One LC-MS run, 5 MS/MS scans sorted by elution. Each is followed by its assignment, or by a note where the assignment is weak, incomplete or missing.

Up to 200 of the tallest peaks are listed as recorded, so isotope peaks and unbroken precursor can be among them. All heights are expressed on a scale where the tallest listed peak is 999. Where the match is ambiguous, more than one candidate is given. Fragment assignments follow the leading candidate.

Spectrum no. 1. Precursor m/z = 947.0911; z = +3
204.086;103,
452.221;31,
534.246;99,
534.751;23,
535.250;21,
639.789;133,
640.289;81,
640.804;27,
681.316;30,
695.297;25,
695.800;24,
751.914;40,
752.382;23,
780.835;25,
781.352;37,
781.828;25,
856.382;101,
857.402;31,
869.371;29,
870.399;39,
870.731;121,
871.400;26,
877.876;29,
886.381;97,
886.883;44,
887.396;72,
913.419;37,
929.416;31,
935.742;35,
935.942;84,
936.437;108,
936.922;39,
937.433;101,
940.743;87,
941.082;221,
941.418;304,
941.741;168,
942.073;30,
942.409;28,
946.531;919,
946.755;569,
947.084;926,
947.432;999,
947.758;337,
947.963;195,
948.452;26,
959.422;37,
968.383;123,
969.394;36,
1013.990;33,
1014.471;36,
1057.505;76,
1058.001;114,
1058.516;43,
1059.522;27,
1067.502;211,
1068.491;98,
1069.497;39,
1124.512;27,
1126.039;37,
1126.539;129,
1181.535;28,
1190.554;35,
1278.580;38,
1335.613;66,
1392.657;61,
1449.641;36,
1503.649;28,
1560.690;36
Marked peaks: -
Leading candidate: none found
Observed mass: 2838.251 Da
A peptide near this m/z would explain some peaks: NDNDEHSRPGGPLGGGPGGPGGPGSYGYGR, charge 3, m/z 946.76; its peaks: y9 913.419, b8 968.383, y12 1124.512, y13 1181.535, y14 1278.580, y15 1335.613, y17 1449.641, b15 1503.649

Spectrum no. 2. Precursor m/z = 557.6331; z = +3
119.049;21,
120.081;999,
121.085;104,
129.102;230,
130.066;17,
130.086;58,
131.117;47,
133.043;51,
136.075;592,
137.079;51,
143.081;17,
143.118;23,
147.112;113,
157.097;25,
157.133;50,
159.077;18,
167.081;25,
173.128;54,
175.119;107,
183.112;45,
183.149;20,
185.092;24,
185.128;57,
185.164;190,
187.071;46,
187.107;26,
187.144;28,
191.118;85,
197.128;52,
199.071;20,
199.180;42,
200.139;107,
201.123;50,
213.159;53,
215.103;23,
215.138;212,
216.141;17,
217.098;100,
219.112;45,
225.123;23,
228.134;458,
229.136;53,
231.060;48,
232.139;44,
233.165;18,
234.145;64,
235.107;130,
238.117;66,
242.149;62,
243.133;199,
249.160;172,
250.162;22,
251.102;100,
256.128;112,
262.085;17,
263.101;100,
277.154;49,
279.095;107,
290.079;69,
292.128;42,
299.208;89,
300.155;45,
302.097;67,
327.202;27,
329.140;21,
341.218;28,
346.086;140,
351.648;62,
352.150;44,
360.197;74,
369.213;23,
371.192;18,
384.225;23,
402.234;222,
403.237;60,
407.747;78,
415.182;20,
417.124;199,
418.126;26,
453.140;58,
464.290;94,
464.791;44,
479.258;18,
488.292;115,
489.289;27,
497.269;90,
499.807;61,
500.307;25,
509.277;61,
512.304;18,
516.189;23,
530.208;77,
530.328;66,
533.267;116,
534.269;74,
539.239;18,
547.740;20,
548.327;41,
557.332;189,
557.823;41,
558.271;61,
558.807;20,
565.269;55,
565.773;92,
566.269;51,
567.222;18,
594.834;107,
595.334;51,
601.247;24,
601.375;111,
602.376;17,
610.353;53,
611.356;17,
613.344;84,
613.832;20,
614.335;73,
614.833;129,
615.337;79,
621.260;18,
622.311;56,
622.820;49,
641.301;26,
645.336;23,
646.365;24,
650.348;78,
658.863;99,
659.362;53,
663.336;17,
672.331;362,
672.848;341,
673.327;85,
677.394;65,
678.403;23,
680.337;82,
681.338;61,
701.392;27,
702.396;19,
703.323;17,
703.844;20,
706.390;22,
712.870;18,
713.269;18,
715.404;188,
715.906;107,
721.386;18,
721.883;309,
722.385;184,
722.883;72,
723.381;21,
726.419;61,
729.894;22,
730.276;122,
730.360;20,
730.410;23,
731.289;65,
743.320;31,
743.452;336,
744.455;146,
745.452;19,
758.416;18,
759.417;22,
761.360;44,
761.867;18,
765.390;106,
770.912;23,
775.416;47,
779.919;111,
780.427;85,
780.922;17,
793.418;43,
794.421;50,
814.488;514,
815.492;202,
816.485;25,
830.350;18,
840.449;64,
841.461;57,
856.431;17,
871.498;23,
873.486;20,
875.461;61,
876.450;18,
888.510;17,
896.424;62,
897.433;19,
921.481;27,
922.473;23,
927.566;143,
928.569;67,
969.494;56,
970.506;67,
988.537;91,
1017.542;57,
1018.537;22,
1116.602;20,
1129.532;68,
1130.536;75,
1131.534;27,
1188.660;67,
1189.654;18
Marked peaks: -
Leading candidate: not identified
Observed mass: 1669.877 Da

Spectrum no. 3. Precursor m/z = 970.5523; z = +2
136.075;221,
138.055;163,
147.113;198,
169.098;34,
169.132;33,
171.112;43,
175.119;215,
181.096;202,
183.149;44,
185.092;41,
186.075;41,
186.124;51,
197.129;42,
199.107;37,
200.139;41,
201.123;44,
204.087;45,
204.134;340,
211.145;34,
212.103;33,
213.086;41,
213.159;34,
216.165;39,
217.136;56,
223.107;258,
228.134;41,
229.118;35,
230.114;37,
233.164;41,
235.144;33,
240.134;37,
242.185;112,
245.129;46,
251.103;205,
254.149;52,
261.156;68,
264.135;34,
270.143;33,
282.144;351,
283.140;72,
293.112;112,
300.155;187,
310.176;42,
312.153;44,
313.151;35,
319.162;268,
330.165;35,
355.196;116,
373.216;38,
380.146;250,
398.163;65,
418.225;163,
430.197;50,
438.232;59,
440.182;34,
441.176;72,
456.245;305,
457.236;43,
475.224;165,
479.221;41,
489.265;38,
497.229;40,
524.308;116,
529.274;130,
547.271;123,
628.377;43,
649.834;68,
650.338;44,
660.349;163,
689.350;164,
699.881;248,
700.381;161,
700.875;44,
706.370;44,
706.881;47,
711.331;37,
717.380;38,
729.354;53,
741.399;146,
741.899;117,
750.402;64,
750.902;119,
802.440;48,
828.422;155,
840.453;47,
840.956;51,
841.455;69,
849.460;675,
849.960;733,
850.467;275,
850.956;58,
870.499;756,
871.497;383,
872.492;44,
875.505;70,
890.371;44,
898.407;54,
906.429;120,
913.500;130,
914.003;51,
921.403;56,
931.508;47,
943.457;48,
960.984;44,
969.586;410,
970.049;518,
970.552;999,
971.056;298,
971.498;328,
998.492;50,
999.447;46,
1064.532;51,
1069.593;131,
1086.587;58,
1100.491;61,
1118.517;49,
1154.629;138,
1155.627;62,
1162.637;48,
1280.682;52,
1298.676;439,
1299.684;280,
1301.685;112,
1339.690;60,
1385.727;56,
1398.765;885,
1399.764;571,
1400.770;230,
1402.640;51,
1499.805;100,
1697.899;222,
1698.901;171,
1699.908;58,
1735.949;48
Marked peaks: -
Leading candidate: no reliable match
Observed mass: 1939.090 Da
A peptide near this m/z would explain some peaks: IKPTTPFGQVPILEVDGK, charge 2, m/z 970.05; its peaks: y1 147.113, y2 204.134, b2 242.185, y3 319.162, y5 547.271, y8 870.499, y13 1398.765, y14 1499.805

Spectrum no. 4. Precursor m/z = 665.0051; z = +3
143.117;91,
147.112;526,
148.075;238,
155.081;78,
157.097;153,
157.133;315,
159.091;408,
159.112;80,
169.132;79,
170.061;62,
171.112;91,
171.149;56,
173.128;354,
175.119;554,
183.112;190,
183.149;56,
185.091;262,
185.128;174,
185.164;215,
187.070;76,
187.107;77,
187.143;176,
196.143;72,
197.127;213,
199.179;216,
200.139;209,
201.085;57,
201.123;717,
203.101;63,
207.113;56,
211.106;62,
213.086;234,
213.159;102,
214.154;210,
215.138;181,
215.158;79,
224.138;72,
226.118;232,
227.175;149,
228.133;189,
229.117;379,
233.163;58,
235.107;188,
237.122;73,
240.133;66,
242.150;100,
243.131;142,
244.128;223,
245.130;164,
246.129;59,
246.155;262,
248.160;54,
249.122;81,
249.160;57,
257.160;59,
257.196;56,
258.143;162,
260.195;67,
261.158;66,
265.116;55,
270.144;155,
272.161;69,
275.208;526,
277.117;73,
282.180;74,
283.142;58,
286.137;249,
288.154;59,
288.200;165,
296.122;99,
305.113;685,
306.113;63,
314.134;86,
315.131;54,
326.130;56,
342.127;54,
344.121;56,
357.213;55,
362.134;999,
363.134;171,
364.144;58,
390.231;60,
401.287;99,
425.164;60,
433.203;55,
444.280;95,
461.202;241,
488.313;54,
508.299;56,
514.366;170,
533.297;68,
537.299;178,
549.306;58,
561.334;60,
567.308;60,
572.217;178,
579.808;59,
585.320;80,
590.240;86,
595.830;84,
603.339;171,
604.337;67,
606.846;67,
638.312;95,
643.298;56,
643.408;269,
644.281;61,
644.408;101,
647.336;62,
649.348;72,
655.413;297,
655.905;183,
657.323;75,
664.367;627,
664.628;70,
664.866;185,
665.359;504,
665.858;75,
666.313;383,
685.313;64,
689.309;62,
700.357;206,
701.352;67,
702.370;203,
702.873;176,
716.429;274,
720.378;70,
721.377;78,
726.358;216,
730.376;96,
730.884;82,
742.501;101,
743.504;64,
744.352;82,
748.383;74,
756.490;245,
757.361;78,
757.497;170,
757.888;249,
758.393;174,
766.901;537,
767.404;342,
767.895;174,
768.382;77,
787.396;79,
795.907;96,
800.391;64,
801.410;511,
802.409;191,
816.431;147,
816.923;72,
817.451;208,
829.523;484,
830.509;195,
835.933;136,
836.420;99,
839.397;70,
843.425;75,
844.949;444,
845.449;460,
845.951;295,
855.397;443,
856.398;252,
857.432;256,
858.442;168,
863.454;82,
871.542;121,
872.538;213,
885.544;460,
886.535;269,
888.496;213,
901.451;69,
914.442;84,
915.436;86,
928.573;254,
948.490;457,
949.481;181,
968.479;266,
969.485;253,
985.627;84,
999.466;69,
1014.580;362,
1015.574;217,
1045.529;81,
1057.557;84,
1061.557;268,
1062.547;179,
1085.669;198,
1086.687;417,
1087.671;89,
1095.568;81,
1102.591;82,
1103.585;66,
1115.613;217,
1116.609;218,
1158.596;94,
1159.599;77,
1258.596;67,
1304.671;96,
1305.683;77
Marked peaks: -
Leading candidate: unknown
Observed mass: 1991.993 Da

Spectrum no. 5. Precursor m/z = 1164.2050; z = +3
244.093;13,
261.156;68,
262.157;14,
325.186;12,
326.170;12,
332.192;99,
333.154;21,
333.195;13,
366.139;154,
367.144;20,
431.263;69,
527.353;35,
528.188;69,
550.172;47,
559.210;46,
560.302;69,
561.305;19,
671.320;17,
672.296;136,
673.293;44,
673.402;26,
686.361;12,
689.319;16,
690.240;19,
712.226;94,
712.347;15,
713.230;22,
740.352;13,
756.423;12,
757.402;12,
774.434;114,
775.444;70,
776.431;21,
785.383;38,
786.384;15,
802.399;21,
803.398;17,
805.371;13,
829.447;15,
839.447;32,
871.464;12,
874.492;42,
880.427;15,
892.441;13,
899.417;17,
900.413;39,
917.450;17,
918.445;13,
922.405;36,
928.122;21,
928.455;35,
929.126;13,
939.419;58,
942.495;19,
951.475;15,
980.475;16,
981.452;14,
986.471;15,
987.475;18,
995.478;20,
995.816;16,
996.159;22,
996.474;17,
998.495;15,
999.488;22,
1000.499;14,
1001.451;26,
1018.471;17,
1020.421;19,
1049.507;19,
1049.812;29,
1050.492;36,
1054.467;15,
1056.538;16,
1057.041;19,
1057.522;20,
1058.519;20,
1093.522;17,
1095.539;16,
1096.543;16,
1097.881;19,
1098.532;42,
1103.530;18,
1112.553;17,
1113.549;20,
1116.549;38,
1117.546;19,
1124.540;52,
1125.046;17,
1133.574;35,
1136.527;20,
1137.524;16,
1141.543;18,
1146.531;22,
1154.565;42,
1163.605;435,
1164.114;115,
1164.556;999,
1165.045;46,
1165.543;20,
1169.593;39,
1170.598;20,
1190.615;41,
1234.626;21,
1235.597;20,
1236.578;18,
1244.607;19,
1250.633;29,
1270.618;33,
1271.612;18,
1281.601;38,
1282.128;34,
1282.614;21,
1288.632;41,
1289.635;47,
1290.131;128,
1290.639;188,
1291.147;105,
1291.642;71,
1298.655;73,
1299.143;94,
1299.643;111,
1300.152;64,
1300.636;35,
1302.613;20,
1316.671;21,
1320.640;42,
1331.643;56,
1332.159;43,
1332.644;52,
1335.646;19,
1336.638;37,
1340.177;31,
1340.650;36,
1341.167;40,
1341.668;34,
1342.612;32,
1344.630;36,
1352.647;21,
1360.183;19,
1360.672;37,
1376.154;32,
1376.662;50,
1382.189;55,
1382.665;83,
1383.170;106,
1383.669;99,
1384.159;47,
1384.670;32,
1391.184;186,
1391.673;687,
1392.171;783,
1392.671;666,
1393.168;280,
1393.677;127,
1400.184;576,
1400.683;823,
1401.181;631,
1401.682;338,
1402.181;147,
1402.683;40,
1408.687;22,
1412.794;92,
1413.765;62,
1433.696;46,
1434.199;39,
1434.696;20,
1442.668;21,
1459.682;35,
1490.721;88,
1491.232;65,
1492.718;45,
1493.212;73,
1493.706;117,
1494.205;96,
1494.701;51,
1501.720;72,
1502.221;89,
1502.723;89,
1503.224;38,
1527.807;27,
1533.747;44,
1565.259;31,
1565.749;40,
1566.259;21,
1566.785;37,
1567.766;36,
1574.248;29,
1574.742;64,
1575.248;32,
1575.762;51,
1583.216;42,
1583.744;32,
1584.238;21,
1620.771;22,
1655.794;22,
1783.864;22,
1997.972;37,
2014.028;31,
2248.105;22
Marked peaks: -
Leading candidate: unknown
Observed mass: 3489.593 Da

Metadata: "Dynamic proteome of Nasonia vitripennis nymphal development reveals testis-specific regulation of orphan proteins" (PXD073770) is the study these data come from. Source species: Nasonia vitripennis. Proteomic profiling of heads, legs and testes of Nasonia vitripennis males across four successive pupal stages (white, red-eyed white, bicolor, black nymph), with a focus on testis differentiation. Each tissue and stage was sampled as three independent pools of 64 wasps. Protease: trypsin. The measurements were made on Q Exactive HF.